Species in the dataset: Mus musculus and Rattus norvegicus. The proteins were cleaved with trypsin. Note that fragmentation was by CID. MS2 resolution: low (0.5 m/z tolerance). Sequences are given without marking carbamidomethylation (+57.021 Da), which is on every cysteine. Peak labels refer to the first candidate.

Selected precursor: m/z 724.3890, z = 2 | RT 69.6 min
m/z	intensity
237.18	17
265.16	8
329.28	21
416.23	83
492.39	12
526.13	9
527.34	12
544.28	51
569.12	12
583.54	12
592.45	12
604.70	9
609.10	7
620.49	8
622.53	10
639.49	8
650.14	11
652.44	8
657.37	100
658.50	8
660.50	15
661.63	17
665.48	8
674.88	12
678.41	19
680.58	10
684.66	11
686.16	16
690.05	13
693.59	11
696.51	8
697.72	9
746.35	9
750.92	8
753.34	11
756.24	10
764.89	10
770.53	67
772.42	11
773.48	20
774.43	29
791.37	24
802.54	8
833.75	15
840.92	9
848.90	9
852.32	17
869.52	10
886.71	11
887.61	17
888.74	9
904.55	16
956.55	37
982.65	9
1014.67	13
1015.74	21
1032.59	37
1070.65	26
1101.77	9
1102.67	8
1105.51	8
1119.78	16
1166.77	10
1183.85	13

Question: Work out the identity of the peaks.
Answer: 329.28 y(3), 416.23 y(4), 544.28 y(5), 657.37 y(6), 770.53 y(7), 956.55 y(8), 1070.65 y(9), 1183.85 y(10), 592.45 y(10)²⁺, 265.16 b(2), 492.39 b(4), 678.41 b(5), 791.37 b(6), 904.55 b(7), 1032.59 b(8), 1119.78 b(9), 527.34 y(5)-NH3, 773.48 b(6)-H2O, 774.43 b(6)-NH3, 887.61 b(7)-NH3, 1014.67 b(8)-H2O, 237.18 a(2), 658.50 y(6) 13C, 888.74 b(7)-NH3 13C

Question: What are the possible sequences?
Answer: TYLNWLLQSPGR [99%]

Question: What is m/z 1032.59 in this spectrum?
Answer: The ion at m/z 1032.59 is b(8), corresponding to the first 8 residues (TYLNWLLQ), charge 1+.

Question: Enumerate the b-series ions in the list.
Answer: b2, b4, b5, b6, b7, b8 and b9.

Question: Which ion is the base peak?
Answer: m/z 657.37, ion y(6), the last 6 residues (LQSPGR), charge 1+.